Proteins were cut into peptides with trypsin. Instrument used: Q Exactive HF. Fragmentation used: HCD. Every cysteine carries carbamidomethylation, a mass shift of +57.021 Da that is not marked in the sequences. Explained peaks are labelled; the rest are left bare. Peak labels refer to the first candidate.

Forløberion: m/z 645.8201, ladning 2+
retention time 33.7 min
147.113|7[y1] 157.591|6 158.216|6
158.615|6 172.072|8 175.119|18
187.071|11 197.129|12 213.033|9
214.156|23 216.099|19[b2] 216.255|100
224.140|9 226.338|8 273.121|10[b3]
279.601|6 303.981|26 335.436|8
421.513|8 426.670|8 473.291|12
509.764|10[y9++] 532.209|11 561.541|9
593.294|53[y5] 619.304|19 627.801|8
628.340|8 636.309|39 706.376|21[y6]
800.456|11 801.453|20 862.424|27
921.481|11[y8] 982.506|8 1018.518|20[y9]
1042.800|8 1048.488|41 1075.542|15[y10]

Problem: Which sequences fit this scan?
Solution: TNGPSQLPEGYK, very high

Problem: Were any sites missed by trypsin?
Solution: There are none.

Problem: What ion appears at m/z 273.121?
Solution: Peak at m/z 273.121, assigned b3: the first 3 residues (TNG), charge 1+.

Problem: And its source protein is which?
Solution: protein-arginine deiminase (padi2, A0A8M2BJD0), residues 208 to 219.

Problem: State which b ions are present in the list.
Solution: b2 and b3.